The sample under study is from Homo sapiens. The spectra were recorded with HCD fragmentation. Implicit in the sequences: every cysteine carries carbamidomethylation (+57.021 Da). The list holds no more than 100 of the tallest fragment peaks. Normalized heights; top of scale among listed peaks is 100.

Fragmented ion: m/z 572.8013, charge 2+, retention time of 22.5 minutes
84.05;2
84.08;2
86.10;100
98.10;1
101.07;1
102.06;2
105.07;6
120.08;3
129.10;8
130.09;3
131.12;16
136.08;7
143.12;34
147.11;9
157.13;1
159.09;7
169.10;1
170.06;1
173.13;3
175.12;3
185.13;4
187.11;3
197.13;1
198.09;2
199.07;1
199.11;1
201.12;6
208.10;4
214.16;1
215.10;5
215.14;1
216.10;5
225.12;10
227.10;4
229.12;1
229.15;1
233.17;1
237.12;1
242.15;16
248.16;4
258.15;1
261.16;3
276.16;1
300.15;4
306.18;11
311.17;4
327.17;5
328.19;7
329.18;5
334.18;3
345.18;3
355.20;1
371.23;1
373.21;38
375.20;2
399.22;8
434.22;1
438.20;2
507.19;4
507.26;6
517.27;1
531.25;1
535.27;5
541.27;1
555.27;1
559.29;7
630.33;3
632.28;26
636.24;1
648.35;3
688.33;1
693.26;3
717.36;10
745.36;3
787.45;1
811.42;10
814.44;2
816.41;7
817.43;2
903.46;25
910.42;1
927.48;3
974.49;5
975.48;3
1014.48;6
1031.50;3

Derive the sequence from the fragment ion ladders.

A neutral mass of 1143.588 Da follows from the precursor at m/z 572.8013 with charge 2+.

y ladder, starting at 19.018 for water plus a proton, read from the C-terminus:
y1 147.11: +128.09 = K
y2 276.16: +129.05 = E
y3 373.21: +97.05 = P
y4 559.29: +186.08 = W
y5 630.33: +71.04 = A
y6 717.36: +87.03 = S
y8 903.46: +186.10 = a mass that would fit S + V
Interval from the last y ion to the full peptide (MH+): 241.14 = a mass that would fit L/I + Q

b ions in order from the N-terminus, measured from a proton (1.007):
b2 242.15: +241.14 = a mass that would fit L/I + Q
b3 329.18: +87.03 = S

Given the precursor mass, the b ion at 329.18 and the y ion at 717.36 break bonds that are 99.06 apart: V

From these steps alone: <241.14>SVSAWPEK.

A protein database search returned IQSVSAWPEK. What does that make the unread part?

241.14 Da is IQ, whose residues add up to 241.143.
Calculated mass 1143.592 Da; observed 1143.588 Da.

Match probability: 0.99
Fragment annotation:
immonium L/I 86.10
y3 373.21
y8 903.46
b2 242.15
y6 717.36
b2-NH3 225.12
y1 147.11
y1-H2O 129.10
immonium W 159.09
y4 559.29
y9-H2O 2+ 507.26
y9-NH3 1014.48
b3 329.18
int(QS) 216.10
int(PE) 227.10
b3-H2O 311.17
int(SV) 187.11
y1-NH3 130.09
int(SVSA) 345.18
y5 630.33
immonium K-NH3 84.08
immonium E 102.06
int(QS-H2O) 198.09
immonium E-H2O 84.05
immonium Q 101.07
y2 276.16
y3-H2O 355.20
y2-H2O 258.15
a2 214.16
int(PE-CO) 199.11
int(SV-H2O) 169.10